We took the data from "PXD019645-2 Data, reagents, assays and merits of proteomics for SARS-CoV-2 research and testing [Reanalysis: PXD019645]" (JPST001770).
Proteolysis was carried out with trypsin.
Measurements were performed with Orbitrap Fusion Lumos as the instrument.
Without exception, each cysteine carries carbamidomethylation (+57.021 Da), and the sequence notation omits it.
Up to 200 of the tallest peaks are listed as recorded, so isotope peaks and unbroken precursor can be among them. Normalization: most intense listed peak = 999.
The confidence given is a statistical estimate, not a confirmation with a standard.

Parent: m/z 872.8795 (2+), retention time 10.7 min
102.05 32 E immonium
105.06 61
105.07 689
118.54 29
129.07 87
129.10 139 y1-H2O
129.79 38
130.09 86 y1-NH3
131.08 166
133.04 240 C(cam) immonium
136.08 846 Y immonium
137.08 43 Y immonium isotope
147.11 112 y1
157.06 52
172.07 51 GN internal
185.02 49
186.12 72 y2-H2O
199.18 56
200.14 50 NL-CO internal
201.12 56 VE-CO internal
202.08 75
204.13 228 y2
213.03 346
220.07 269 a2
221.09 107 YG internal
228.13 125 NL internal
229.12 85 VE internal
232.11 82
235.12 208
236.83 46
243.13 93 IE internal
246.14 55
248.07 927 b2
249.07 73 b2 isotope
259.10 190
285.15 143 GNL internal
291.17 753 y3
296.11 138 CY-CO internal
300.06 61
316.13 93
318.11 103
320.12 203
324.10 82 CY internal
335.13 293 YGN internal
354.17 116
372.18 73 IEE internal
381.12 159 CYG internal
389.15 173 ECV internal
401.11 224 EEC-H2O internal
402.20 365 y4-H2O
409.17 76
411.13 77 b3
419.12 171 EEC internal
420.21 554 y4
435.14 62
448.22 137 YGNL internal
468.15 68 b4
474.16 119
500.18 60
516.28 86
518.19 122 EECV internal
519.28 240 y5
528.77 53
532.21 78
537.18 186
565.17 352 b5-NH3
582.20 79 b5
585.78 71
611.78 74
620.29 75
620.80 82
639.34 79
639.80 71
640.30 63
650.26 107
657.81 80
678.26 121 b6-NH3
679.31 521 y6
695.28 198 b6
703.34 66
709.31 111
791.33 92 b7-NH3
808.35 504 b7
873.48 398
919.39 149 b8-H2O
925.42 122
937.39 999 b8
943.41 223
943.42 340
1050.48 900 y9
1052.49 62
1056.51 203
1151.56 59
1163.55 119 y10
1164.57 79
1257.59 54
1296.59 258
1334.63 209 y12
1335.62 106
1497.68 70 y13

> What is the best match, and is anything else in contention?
{"SCYGNLIEECVESGK": 0.99}

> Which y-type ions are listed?
y1, y2, y3, y4, y5, y6, y9, y10, y12 and y13.

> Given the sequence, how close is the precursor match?
The theoretical value, m/z 872.8795, yields a relative error of 0.0 ppm.

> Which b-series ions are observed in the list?
b2, b3, b4, b5, b6, b7 and b8.

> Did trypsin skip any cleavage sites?
No missed cleavages.